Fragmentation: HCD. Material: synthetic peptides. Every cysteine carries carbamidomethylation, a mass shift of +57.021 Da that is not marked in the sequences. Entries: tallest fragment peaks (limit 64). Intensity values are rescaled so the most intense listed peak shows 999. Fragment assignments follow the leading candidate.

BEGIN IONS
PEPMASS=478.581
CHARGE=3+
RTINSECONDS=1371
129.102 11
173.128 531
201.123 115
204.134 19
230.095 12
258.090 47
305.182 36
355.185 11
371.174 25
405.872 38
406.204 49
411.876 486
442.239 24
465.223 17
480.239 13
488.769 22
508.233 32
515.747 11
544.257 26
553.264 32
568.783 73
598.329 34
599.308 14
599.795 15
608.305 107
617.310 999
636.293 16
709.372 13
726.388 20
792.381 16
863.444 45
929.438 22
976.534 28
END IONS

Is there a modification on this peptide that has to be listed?
Negative.

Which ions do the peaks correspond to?
ion	m/z
y2	204.134
y3	305.182
y4	442.239
y6	598.329
y7	726.388
y8	863.444
y9	976.534
y9(2+)	488.769
y10(2+)	568.783
y11(2+)	617.310
y11(3+)	411.876
b2	201.123
y1-H2O	129.102
y7-NH3(2+)	355.185
y11-H2O(2+)	608.305
a2	173.128
internal-PC-CO	230.095
internal-PC	258.090
internal-LPC	371.174
internal-PCIH	508.233
internal-PCIHQ	636.293

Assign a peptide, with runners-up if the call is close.
SLPCIHQGVHTGK
P(correct): 99%
Alternatives: n/a